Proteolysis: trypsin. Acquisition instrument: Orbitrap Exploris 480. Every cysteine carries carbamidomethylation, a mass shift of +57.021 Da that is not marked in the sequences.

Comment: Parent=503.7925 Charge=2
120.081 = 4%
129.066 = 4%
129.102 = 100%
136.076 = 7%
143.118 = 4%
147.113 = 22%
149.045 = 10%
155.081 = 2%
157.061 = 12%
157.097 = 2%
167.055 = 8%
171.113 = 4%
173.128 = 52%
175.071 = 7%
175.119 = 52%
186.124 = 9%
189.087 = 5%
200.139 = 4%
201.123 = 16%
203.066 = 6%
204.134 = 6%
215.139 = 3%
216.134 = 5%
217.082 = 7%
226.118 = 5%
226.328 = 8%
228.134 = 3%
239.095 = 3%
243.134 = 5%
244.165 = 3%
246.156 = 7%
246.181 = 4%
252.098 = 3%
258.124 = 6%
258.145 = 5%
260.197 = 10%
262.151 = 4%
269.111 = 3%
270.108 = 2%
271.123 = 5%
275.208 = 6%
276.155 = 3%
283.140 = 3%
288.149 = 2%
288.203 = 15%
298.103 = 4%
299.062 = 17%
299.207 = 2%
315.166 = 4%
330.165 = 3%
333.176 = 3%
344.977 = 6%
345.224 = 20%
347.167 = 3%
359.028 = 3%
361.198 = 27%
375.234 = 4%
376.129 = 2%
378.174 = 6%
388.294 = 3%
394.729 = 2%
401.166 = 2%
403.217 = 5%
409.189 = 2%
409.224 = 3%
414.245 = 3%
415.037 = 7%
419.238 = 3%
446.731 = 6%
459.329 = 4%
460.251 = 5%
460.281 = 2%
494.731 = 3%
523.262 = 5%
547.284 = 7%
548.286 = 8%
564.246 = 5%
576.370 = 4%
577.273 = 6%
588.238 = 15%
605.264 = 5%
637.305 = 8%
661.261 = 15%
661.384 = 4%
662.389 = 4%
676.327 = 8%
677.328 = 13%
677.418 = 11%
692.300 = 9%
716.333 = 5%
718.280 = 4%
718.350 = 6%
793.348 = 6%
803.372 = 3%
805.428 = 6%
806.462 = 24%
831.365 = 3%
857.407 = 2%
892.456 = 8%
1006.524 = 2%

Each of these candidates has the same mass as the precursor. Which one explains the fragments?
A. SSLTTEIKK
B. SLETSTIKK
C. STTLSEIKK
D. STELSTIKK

Which one? B, SLETSTIKK. The matched b and y ions number 5 for A, 9 for B, 6 for C and 6 for D.

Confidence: 99%
Marked peaks:
y_1-H2O 129.102
y_1 147.113
a_2 173.128
b_2 201.123
y_2 275.208
b_3 330.165
y_3 388.294
y_7-H2O^2 394.729
y_8^2 460.281
y_5 576.370
y_6 677.418
y_7 806.462